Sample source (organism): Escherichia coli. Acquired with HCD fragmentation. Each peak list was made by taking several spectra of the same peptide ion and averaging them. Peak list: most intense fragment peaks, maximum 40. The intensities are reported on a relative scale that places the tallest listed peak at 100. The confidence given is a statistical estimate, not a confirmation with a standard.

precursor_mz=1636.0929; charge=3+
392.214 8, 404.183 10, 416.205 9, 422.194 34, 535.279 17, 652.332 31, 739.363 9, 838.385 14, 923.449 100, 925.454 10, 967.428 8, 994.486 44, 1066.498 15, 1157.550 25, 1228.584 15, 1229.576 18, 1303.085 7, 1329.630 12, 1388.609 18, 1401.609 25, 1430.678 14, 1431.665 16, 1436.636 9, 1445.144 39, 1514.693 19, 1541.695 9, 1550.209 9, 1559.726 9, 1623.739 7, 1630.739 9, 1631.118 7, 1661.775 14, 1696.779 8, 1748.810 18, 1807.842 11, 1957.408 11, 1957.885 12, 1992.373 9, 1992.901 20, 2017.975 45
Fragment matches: 392.214 is y4, 404.183 is b3-H2O, 422.194 is b3, 535.279 is b4, 652.332 is y6, 739.363 is y7, 838.385 is b7, 923.449 is y9, 967.428 is b8, 994.486 is y10, 1066.498 is b9, 1157.550 is y11, 1228.584 is y12, 1229.576 is y12 13C, 1329.630 is y13, 1388.609 is b24^2, 1401.609 is b12, 1430.678 is y14, 1431.665 is y14 13C, 1436.636 is b25-NH3^2, 1445.144 is b25^2, 1514.693 is b13, 1550.209 is b27^2, 1559.726 is y15, 1748.810 is b15, 1807.842 is y17, 2017.975 is y19
Sequence: FHHISTDEVYGDLPHPDEVNNTEELPLFTETTAYAPSSPYSASK
Confidence in the match: very strong
Next best: none
Protein match: dTDP-glucose 4,6-dehydratase 1 (rfbB, P37759) | Residues: 128-171